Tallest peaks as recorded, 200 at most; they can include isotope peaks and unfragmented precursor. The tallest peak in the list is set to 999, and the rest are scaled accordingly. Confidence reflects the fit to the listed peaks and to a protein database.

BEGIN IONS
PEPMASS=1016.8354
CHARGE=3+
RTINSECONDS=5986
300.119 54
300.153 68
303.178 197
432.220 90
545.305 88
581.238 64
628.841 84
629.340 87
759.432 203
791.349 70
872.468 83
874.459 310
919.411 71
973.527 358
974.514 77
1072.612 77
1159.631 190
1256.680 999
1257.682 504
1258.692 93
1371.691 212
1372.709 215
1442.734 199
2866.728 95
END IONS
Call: IAANEYEQLGDTSTLADPSVVDTLIEQR [0.99]
Modifications: none
Precursor error: -3.0 ppm
Intensity explained: 90%
Bond coverage: 14 of 27
Precursor neutral mass: 3047.484 Da
Peak assignments:
* 300.119 = internal-DPS
* 300.153 = internal-LAD
* 303.178 = y2
* 432.220 = y3
* 545.305 = y4
* 628.841 = y11^2
* 629.340 = y11^2 iso1
* 759.432 = y6
* 791.349 = b7
* 872.468 = y16^2
* 874.459 = y7
* 919.411 = b8
* 973.527 = y8
* 1072.612 = y9
* 1159.631 = y10
* 1256.680 = y11
* 1257.682 = y11 iso1
* 1258.692 = y11 iso2
* 1371.691 = y12
* 1442.734 = y13

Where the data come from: The digesting enzyme was trypsin. The spectra were recorded on Q Exactive.